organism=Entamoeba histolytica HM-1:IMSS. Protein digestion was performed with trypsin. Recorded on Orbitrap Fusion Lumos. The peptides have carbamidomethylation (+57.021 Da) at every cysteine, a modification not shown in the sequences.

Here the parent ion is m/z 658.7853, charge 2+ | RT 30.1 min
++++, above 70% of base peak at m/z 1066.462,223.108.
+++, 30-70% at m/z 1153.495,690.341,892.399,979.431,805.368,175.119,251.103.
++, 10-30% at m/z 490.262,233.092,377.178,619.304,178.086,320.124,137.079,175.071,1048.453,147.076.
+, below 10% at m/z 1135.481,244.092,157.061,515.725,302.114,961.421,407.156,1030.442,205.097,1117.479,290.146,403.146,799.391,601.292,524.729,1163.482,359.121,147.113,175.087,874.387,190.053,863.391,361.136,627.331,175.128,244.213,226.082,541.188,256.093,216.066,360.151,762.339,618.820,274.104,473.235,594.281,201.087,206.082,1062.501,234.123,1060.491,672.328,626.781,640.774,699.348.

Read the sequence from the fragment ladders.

Taking the precursor at m/z 658.7853 with its charge of 2+, we get a neutral mass of 1315.556 Da.

The y-ion series, read from the C-terminus, with a start of 19.018 (water plus a proton):
y1 175.119: +156.101 = R
y2 290.146: +115.027 = D
y3 377.178: +87.032 = S
y4 490.262: +113.084 = L/I
y5 619.304: +129.042 = E
y6 690.341: +71.037 = A
y7 805.368: +115.027 = D
y8 892.399: +87.031 = S
y9 979.431: +87.032 = S
y10 1066.462: +87.031 = S
y11 1153.495: +87.033 = S
Beyond the last y ion, up to the whole peptide (MH+): 163.07 = Y

matched_peptide = YSSSSDAEISDR; calculated_mass = 1315.553 Da. These steps cannot tell L from I.

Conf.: 99%
Peak annotations: 175.119: y1 +R, 290.146: y2 +D, 377.178: y3 +S, 490.262: y4 +I, 619.304: y5 +E, 690.341: y6 +A, 805.368: y7 +D, 892.399: y8 +S, 979.431: y9 +S, 1066.462: y10 +S, 1153.495: y11 +S, 251.103: b2 +YS, 360.151: y3-NH3, 473.235: y4-NH3, 601.292: y5-H2O, 672.328: y6-H2O, 874.387: y8-H2O, 961.421: y9-H2O, 1048.453: y10-H2O, 524.729: y10-H2O++, 1135.481: y11-H2O, 233.092: b2-H2O, 320.124: b3-H2O, 407.156: b4-H2O, 223.108: a2, 147.076: SS-CO internal, 157.061: SS-H2O internal, 175.071: SS internal, 201.087: AE internal, 256.093: SDA-H2O internal, 274.104: SDA internal, 361.136: SSDA internal, 403.146: SDAE internal